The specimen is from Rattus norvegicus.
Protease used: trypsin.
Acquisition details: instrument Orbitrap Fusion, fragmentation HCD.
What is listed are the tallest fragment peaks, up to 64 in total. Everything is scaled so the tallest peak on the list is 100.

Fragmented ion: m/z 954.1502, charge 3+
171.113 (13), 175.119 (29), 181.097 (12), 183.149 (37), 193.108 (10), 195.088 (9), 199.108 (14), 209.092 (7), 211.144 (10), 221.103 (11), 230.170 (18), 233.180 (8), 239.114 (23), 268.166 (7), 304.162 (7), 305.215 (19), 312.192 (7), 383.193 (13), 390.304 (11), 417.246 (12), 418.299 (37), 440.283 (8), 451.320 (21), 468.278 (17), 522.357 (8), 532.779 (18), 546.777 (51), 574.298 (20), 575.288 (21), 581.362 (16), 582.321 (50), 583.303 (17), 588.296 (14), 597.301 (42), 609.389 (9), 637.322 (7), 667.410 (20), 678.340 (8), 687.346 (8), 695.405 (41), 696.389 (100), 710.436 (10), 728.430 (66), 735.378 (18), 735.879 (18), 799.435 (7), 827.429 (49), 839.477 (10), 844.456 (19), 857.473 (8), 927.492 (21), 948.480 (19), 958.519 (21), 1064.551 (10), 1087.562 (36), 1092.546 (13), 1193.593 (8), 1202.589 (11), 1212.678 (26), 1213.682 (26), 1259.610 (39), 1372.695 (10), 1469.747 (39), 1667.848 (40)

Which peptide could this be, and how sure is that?
  [+304.2071]-LYDMQHTPTPIGDETEPTIIER (prob. 99%)

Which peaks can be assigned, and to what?
b3 696.39, y6 728.43, b6^2 546.78, b4 827.43, b7^2 597.30, y15 1667.85, y11 1259.61, y13 1469.75, b1 418.30, internal PI-CO 183.15, y9 1087.56, y1 175.12, internal HT 239.11, y8 958.52, whole tag 305.22, parent-NH3^3 948.48, b10-H2O^2 735.88, y13^2 735.38, b2 581.36, b7-H2O^2 588.30, internal TP 199.11, internal IG 171.11, b6 1092.55, internal PIGD 383.19, y3 417.25, internal TP-H2O 181.10, y10 1202.59, a1 390.30, internal HT-H2O 221.10, internal PI 211.14, a6 1064.55, y12 1372.70, b7 1193.59, y12-NH3^2 678.34, b9-H2O^2 687.35, y7 857.47, y2 304.16, internal TPI 312.19, internal PIG 268.17, a4 799.44

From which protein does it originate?
Meiosis regulator for oocyte development (Mios, D3Z9C0), residues 295 to 316 (not unique: other genes encoding it, 1).